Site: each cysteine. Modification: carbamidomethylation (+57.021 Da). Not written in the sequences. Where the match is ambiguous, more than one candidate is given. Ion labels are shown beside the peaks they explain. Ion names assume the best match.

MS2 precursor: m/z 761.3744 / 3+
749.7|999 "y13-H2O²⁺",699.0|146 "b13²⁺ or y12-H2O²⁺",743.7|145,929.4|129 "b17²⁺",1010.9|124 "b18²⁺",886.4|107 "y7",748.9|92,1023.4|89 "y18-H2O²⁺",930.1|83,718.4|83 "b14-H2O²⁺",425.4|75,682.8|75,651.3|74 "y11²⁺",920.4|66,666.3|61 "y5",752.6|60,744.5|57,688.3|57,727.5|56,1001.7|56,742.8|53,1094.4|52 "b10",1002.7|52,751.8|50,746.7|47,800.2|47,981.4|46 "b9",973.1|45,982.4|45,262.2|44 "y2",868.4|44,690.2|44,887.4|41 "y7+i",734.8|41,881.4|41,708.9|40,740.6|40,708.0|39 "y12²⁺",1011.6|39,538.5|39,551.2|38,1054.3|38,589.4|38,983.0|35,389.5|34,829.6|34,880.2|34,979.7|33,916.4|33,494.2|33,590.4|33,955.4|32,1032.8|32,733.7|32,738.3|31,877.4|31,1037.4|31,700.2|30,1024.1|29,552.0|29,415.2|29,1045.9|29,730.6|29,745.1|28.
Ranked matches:
#1 AFTGFQDTLLSNTGYQLYSR 0.99
Formula: C103H152N26O33 | Precursor error: -0.1 ppm | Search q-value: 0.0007 | Precursor neutral mass: 2281.101 Da | Stretches of unproven order: A1-T8, S11-T13, G14-Y15, Q16-L17, S19-R20

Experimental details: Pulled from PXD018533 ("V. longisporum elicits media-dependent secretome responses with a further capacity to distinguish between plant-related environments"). Biological source: Verticillium longisporum. Recorded for this sample: strain: Vl43; material: culture supernatant (exoproteome); medium: simulated xylem medium; time: 4 days in test medium after 4 days pre-culture. Protease used: trypsin. Fragmentation: CID; instrument: LTQ Orbitrap Velos. Expect fragment mass errors of up to 0.5 m/z.